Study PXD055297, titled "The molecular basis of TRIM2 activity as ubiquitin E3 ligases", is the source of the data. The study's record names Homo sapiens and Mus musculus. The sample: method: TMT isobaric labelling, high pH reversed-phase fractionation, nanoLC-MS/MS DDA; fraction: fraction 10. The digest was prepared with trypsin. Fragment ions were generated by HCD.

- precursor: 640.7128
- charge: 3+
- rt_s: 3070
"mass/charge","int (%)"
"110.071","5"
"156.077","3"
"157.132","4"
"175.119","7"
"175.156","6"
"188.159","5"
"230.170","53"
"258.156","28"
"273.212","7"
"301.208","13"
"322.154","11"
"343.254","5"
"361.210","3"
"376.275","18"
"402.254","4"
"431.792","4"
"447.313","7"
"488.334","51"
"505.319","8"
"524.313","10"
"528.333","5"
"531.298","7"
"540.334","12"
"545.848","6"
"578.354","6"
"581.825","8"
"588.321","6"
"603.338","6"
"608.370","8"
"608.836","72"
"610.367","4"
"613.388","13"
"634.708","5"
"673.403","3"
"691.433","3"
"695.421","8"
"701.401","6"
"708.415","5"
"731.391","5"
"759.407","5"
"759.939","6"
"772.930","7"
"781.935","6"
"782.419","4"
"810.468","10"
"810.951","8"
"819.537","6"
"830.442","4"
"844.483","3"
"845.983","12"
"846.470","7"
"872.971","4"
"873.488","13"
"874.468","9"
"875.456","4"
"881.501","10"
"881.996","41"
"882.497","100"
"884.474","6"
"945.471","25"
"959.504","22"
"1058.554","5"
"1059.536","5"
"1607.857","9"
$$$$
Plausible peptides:
  (tmt)-ATEGIEDIK(tmt)EK(tmt) | confident
Chemical formula: C76[13C]12H149N16[15N]3O27
Calculated monoisotopic mass: 1919.1184 Da
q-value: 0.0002
From protein: Zinc finger MYM-type protein 4 (Zmym4, A2A791)
Stretches of unproven order: none
Fragment assignments: intact tag = 230.170, a1 = 273.212, b1 = 301.208, y1 = 376.275, b2 = 402.254, y3^2 = 431.792, y4^2 = 488.334, y2 = 505.319, b3 = 531.298, y5^2 = 545.848, b4 = 588.321, y6^2 = 610.367, parent-H2O^3 = 634.708, a5 = 673.403, y8^2 = 695.421, b5 = 701.401, b9^2 = 708.415, y9^2 = 759.939, b10^2 = 772.930, y10^2 = 810.468, b6 = 830.442, b7 = 945.471, b8 = 1058.554